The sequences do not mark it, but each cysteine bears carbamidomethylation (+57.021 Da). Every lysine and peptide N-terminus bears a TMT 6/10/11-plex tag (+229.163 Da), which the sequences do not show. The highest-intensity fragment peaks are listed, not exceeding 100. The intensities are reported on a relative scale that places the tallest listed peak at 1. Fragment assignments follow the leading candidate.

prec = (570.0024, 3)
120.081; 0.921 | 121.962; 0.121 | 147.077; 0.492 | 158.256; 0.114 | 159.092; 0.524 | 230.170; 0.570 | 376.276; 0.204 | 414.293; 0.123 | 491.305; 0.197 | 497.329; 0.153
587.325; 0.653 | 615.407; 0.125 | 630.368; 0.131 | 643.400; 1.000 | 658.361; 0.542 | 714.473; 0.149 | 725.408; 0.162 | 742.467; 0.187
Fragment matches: 376.276 -> y1+; 491.305 -> y2+; 725.408 -> y4+; 414.293 -> b2+; 643.400 -> b4+; 742.467 -> b5+; 497.329 -> b3-H2O+; 615.407 -> a4+; 714.473 -> a5+; 120.081 -> imm. F; 230.170 -> cleaved tag
Best hit: ALTQVLQSFDK
Probability correct: 99%
Chemical formula: C72[13C]8H132N16[15N]2O22; Mass error: -7.0 ppm; Intensity explained: 60%; Cleavages seen: 6 of 10; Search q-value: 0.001; Protein's organism: Danio rerio; Precursor neutral mass: 1706.985 Da; Order taken from the database: A1-L2, T3-Q4, L6-Q7, S8-F9

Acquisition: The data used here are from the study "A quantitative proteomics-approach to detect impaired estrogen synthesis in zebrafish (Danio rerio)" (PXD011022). Sampled organism(s): Danio rerio. Sample conditions: material: liver; time: 21 days exposure. Proteolysis was carried out with trypsin. Instrument of acquisition: Q Exactive.